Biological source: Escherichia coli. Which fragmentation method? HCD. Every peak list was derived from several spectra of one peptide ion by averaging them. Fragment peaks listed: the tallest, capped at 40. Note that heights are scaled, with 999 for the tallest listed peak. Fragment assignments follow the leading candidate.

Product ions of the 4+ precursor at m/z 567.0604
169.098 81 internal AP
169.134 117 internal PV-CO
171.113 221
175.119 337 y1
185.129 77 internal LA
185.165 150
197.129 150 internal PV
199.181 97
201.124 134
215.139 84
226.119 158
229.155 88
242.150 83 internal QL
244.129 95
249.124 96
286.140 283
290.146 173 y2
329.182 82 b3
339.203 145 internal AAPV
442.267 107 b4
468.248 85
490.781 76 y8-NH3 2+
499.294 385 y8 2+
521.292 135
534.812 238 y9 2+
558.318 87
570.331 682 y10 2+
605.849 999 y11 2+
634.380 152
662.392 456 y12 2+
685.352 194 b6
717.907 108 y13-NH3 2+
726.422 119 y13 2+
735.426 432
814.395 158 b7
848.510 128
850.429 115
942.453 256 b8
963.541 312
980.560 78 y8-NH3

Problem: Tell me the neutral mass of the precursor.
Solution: Result 2264.212 Da; calc: (m/z − 1.00728) × 4.

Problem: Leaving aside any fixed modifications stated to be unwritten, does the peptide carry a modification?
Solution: No, none to report.

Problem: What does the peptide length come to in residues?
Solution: Peptide length = 20 residues.

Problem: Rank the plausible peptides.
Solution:
  KAEINEEQLAAAPVIIREDR (0.99)

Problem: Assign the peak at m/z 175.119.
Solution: m/z 175.119: y1, the last residue (R), charge 1+.